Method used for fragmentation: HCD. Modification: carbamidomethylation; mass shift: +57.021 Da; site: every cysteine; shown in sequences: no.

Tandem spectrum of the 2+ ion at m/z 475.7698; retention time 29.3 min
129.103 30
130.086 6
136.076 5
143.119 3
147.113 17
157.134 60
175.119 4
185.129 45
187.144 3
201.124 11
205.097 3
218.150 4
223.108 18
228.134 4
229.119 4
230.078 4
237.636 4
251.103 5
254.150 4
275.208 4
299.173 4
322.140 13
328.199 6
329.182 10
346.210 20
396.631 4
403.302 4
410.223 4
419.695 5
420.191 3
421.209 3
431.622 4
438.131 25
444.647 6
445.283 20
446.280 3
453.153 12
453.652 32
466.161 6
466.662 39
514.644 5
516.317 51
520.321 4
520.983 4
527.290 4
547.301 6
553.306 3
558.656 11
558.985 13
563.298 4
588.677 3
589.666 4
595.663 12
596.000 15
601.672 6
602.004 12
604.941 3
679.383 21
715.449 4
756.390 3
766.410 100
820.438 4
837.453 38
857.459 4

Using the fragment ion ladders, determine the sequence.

The precursor has m/z 475.7698 and charge 2+, which gives a neutral mass of 949.525 Da.

y series from the C-terminal end, starting value H2O + H+ (19.018):
y1 147.113: +128.095 = K
y2 218.150: +71.037 = A
y3 346.210: +128.060 = Q
y4 445.283: +99.073 = V
y5 516.317: +71.034 = A
y6 679.383: +163.066 = Y
y7 766.410: +87.027 = S
y8 837.453: +71.043 = A
Whole peptide (MH+) minus the last y ion: 113.08 = L/I

The peptide in the match is LASYAVQAK, at 949.523 Da by calculation. The ladders do not distinguish L from I.

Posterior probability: 99%
Identified fragments: 129.103 [y1-H2O], 130.086 [y1-NH3], 136.076 [immonium Y], 147.113 [y1], 157.134 [a2], 185.129 [b2], 201.124 [y2-NH3], 218.150 [y2], 223.108 [SY-CO internal], 228.134 [VQ internal], 251.103 [SY internal], 254.150 [b3-H2O], 299.173 [AVQ internal], 322.140 [ASY internal], 328.199 [y3-H2O], 329.182 [y3-NH3], 346.210 [y3], 410.223 [y8-H2O²⁺], 421.209 [SYAV internal], 445.283 [y4], 516.317 [y5], 679.383 [y6], 766.410 [y7], 837.453 [y8]